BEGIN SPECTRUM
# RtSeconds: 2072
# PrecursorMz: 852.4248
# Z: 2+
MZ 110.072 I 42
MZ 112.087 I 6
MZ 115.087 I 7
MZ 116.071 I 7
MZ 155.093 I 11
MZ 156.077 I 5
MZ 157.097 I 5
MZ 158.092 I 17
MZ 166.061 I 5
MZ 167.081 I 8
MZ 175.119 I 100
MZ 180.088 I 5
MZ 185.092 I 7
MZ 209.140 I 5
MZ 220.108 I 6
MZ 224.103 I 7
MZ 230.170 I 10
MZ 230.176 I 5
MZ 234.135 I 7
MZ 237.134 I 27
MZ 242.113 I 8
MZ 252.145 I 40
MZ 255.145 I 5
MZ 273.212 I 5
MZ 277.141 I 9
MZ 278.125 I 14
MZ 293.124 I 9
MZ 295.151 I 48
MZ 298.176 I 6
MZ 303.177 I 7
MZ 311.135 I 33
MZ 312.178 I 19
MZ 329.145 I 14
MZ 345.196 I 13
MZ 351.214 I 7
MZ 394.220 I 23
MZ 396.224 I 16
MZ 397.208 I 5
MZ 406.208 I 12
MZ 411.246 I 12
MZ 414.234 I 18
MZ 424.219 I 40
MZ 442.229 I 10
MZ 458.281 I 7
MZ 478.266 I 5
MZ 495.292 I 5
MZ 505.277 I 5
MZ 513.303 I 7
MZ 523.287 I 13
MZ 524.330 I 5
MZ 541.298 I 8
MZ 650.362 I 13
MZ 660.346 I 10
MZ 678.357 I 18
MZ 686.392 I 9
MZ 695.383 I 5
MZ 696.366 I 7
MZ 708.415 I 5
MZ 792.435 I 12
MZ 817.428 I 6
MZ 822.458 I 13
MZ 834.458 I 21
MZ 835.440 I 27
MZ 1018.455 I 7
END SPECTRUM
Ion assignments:
  175.119 y1
  303.177 y2
  1018.455 y8
  345.196 b1
  458.281 b2
  686.392 b4
  158.092 y1-NH3
  112.087 imm(R-NH3)
  230.170 tag ion
Interpretation: [+229.1629]-DLLDNQSQEEQR [0.90]
Modifications: a TMT 6/10/11-plex tag on the N-terminus; Elemental formula: C66[13C]4H115N20[15N]O28; Theoretical neutral mass: 1702.8325 Da; Share of listed intensity explained: 20%; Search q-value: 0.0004

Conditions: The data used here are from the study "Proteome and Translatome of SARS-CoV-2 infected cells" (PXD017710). Organism: Homo sapiens. Human cells were infected with SARS-CoV-2 and their proteome and translatome were profiled at 2, 6, 10 and 24 hours after infection. Samples were multiplexed with TMT labelling, with a bridge channel of control sample, and the pooled multiplex was fractionated by high-pH reversed-phase chromatography. Sample conditions: run type: fraction series; material: cells; fraction: 1. The proteins had been digested by trypsin. The mass spectrometer used was Q Exactive HF, with HCD as the fragmentation method.